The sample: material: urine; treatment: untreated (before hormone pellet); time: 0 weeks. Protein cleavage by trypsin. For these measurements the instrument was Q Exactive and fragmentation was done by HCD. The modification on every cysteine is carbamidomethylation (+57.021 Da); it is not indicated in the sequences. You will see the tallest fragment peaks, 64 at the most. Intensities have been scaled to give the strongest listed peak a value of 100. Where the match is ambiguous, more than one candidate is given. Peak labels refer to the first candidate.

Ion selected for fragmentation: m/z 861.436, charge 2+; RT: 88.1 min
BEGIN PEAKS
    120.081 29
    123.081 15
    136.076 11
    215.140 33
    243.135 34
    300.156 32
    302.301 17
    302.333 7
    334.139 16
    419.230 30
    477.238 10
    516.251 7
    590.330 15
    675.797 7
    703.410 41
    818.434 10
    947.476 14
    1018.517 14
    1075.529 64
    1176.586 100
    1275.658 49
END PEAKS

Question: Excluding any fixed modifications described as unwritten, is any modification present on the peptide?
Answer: None.

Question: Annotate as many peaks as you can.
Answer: y5 477.238, y6 +I 590.330, y7 +I 703.410, y8 +D 818.434, y9 +E 947.476, y10 +A 1018.517, y11 +G 1075.529, y12 +T 1176.586, y13 +V 1275.658, b2 +IE 243.135, b3 +G 300.156, a2 215.140, int. EGF 334.139, imm F 120.081

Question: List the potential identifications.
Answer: IEGFVTGAEDIISGASR
Conf.: 0.99

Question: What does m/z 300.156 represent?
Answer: Peak at m/z 300.156, assigned b3: the first 3 residues (IEG), charge 1+.

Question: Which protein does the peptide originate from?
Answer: Glycosylation-dependent cell adhesion molecule 1 (Glycam1, Q02596), residues 131 to 147.